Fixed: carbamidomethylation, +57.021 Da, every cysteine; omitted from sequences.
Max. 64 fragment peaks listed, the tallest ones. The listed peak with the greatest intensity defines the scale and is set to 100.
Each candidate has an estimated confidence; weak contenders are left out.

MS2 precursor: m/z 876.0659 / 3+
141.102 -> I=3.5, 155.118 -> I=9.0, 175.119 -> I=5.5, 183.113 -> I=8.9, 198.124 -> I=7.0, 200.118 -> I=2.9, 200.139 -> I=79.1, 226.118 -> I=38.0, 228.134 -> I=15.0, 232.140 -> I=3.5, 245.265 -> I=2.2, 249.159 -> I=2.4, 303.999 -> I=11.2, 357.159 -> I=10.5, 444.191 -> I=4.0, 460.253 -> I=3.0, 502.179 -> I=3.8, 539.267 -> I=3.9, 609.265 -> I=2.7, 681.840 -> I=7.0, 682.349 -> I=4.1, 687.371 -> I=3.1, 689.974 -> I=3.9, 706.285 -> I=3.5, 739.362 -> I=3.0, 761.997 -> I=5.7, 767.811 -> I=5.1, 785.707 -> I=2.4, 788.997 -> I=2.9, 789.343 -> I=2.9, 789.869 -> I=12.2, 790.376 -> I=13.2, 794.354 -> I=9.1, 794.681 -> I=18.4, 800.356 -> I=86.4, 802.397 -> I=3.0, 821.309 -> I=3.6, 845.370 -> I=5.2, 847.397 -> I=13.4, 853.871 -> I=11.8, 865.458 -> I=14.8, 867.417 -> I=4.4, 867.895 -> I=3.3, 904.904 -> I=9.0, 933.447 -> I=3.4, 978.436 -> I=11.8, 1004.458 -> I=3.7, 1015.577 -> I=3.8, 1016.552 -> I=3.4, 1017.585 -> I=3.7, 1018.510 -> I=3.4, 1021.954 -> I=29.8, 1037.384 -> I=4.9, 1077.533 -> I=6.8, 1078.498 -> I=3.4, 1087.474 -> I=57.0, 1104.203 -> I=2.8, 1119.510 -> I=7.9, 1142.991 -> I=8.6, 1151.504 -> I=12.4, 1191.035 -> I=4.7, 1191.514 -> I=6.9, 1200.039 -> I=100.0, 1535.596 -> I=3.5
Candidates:
1) NIPQMSFDDTDREPDQTFSLNR	99%
Error: -0.3 ppm; Intensity explained: 75%; Cleavages seen: 13 of 21; From protein: PITH domain-containing protein 1 (PITHD1, A0AAA9TW98); Protein's organism: Bos taurus
Peak identities: 175.119 = y1, 198.124 = internal PQ-CO, 200.139 = a2, 226.118 = internal PQ, 228.134 = b2, 357.159 = internal PQM, 444.191 = internal PQMS, 539.267 = y9++, 681.840 = y11++, 706.285 = internal PQMSFD, 739.362 = y12++, 789.869 = y13++, 790.376 = y13++ isotope, 800.356 = y20+++, 847.397 = y14++, 865.458 = y7, 904.904 = y15++, 978.436 = y16++, 1021.954 = y17++, 1077.533 = y9, 1087.474 = y18++, 1142.991 = y19-NH3++, 1151.504 = y19++, 1191.035 = y20-H2O++, 1191.514 = y20-NH3++, 1200.039 = y20++
Apparently also in the isolation window: DAEDAMDAMDGAVLDGR, 2+, precursor 876.37. Ions: 232.140 = y2, 460.253 = y4, 502.179 = b5, 933.447 = y9, 1119.510 = y11

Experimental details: Sample species: Bos taurus. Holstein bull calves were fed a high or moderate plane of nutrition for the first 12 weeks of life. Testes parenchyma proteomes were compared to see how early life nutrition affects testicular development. Recorded for this sample: material: testes parenchyma. Proteolysis was carried out with trypsin. The fragmentation method was HCD, and the measurements were made on Q Exactive.